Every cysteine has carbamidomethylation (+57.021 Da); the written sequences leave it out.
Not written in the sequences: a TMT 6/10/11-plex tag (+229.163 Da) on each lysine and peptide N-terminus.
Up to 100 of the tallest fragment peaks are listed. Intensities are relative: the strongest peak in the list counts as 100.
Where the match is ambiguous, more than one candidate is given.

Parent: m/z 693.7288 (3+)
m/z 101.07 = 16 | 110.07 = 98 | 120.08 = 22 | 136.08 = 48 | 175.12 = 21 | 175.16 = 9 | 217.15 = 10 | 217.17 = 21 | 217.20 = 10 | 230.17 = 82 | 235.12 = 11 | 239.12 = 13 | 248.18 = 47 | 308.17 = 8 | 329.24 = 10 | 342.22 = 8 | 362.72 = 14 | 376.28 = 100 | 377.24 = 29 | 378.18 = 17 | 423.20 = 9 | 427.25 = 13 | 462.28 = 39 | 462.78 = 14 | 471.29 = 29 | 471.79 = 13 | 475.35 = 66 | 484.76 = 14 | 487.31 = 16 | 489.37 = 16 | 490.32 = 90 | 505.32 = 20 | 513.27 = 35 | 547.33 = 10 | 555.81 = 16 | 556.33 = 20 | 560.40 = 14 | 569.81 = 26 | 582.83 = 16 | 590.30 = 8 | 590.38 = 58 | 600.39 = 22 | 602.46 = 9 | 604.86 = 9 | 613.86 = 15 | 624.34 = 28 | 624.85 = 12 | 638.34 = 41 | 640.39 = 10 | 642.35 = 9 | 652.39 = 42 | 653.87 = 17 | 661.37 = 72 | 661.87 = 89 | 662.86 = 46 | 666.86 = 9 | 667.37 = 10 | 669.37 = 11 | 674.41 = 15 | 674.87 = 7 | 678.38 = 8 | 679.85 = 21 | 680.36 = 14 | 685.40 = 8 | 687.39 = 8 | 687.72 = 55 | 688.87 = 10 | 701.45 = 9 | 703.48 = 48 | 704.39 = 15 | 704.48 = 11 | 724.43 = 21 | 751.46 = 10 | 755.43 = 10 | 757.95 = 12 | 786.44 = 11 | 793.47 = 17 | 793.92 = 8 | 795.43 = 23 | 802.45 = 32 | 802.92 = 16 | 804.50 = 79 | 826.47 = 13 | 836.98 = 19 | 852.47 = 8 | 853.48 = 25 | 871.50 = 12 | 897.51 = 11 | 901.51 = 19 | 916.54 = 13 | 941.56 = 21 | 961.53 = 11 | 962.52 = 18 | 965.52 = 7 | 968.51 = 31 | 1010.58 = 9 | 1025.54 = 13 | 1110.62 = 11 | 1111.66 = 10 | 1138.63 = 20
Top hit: FIPHEN[Deamidated]GIHTIDVK
Match confidence: 99%
Close rivals: none close
Modified residues: deamidation on N6; Calculated monoisotopic mass: 2078.1566 Da; Precursor mass error: +3.8 ppm; Backbone bonds with an ion: 12 of 13; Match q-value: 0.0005; Protein: Filamin B (Flnb, A0A0G2JXT8); Residues: 2347-2360; Taxon: Rattus norvegicus; Order not shown by the fragments: P3-H4
What each peak is: y1 at 376.28, imm(H) at 110.07, b2 at 490.32, tag ion at 230.17, y5 at 804.50, y2 at 475.35, y3 at 590.38, precursor-H2O³⁺ at 687.72, b9²⁺ at 638.34, y6-H2O²⁺ at 462.28, b7²⁺ at 513.27, b6 at 968.51, b1 at 377.24, y6²⁺ at 471.29, b8²⁺ at 569.81, b5 at 853.48, y12²⁺ at 795.43, imm(F) at 120.08, y6 at 941.56, b4 at 724.43, b10-H2O²⁺ at 679.85, b8 at 1138.63, y8²⁺ at 556.33, b12²⁺ at 802.92, b6²⁺ at 484.76, b4²⁺ at 362.72, b7 at 1025.54, b5²⁺ at 427.25, internal HT at 239.12, a8 at 1110.62, internal PH at 235.12, y10-H2O²⁺ at 669.37, b10²⁺ at 688.87, y8-H2O²⁺ at 547.33, y8 at 1111.66, internal N[Deamidated]GIH at 423.20, internal GIH at 308.17, y10²⁺ at 678.38, b12-H2O²⁺ at 793.92, b13²⁺ at 852.47

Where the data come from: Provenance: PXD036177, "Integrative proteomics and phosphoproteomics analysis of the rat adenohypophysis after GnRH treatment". The biological material was derived from Rattus norvegicus. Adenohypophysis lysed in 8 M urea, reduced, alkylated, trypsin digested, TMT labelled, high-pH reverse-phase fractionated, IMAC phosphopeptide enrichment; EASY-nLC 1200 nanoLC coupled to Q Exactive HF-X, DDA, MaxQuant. The sample: material: adenohypophysis; multiplexed conditions: negative control and GnRH (gonadorelin) treated. The protein sample was treated with trypsin for digestion. Note that fragmentation was by HCD.